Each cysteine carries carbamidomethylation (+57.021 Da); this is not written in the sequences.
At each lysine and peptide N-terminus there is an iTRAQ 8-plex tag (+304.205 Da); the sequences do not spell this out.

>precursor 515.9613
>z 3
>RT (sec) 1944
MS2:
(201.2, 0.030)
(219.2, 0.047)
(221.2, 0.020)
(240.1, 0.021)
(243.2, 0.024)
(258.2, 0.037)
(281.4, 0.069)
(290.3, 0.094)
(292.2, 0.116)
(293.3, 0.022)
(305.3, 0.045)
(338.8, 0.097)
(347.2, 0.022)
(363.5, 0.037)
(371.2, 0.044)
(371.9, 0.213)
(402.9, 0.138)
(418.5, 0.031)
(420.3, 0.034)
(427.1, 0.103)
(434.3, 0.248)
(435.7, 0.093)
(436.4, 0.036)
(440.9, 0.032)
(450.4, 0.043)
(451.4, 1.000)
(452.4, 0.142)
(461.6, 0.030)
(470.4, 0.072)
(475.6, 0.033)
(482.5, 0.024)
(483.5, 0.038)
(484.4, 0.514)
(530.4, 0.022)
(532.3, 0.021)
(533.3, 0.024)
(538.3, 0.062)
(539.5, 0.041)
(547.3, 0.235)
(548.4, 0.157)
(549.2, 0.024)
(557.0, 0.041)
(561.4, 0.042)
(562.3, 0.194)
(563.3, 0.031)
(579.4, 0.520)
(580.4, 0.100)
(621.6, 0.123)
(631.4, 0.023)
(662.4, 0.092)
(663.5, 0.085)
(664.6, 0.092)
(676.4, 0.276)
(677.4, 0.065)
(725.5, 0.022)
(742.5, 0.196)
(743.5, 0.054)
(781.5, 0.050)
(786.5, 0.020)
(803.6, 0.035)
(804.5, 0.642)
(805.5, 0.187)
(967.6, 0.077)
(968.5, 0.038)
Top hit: ELEQYQK
Chance of being right: 0.99
Modifications: only the fixed ones
Chemical formula: C55[13C]14H112N16[15N]2O21
Intensity explained: 74%
Annotated peaks:
mz,ion
290.3,y_2(2+)
338.8,b_3(2+)
371.9,y_3(2+)
402.9,b_4(2+)
434.3,b_1
435.7,y_4(2+)
451.4,y_1
452.4,y_1 iso1
484.4,b_5(2+)
547.3,b_2
557.0,y_6(2+)
561.4,y_2-18
562.3,y_2-17
563.3,y_2-17 iso1
579.4,y_2
580.4,y_2 iso1
676.4,b_3
677.4,b_3 iso1
742.5,y_3
743.5,y_3 iso1
786.5,b_4-18
804.5,b_4
805.5,b_4 iso1
967.6,b_5
968.5,b_5 iso1

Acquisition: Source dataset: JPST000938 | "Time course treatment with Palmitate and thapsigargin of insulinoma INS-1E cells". Taxonomy: Rattus rattus. Conditions of this sample: material: INS-1E insulinoma cells; strain: INS-1E. Enzyme: trypsin. Mass spectrometer LTQ Orbitrap Velos, fragmentation CID. The fragment scans are low resolution (about ±0.5 m/z).